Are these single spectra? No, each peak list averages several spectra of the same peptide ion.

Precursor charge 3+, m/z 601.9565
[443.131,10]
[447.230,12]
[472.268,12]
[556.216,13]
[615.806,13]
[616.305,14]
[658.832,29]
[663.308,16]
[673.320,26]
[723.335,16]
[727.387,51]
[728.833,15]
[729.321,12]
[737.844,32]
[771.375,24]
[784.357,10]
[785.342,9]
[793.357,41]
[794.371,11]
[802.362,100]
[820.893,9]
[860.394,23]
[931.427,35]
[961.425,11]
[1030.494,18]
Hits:
1) SIEEDSLVAHFEYHK (high, 99%)
Formula: C81H118N20O27 | Backbone bonds with an ion: 9 of 14 | Order not fixed by the main ion series: S1-I2, S6-L7, F11-E12, Y13-K15
Matched peaks:
ion	m/z
y13²⁺	802.362
y13-H2O²⁺	793.357
y7	931.427
y12²⁺	737.844
y11²⁺	673.320
y6	860.394
y8	1030.494
y5	723.335
y12-H2O²⁺	728.833
y10²⁺ 13C	616.305
b5-H2O	556.216
y10²⁺	615.806
y12-NH3²⁺	729.321
y3	447.230

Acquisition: The sample was prepared from Zea mays. The fragments were produced by CID.